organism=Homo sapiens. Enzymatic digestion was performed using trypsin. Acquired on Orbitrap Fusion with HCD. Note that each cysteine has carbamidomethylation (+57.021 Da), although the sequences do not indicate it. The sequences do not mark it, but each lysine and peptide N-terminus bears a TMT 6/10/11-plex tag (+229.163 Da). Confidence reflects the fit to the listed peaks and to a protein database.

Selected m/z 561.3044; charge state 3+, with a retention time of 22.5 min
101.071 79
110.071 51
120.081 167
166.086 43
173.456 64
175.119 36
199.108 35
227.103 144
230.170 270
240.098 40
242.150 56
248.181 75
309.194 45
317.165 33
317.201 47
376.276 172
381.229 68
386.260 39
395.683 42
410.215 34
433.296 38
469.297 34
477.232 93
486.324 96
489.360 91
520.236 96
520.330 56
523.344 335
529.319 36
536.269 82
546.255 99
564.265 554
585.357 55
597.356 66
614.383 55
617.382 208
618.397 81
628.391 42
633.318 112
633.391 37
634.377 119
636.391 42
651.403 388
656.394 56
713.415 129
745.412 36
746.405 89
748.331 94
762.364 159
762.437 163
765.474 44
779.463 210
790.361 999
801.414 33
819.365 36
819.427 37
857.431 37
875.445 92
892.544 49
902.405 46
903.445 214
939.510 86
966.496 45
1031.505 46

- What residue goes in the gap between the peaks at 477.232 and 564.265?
  gap=87.033; residue=serine (S); residue mass=87.032

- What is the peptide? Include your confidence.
  1. SCSPELQQKF, confident

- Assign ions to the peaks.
  immonium Q: 101.07
immonium F: 120.08
y(1)+: 166.09
PE-CO internal: 199.11
PE internal: 227.10
tag ion: 230.17
LQ internal: 242.15
b(1)+: 317.20
b(2)+: 477.23
QK internal: 486.32
y(2)+: 523.34
a(3)+: 536.27
b(3)-H2O+: 546.26
b(3)+: 564.27
QQK internal: 614.38
y(3)-H2O+: 633.39
y(3)-NH3+: 634.38
y(3)+: 651.40
a(5)+: 762.36
y(4)-NH3+: 762.44
y(4)+: 779.46
b(5)+: 790.36
a(6)+: 875.45
y(5)+: 892.54
b(6)+: 903.45
b(7)+: 1031.51

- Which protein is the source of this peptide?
  Carbonyl reductase [NADPH] 1 (CBR1, P16152), residues 149 to 158.

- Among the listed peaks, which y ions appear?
  y1, y2, y3, y4 and y5.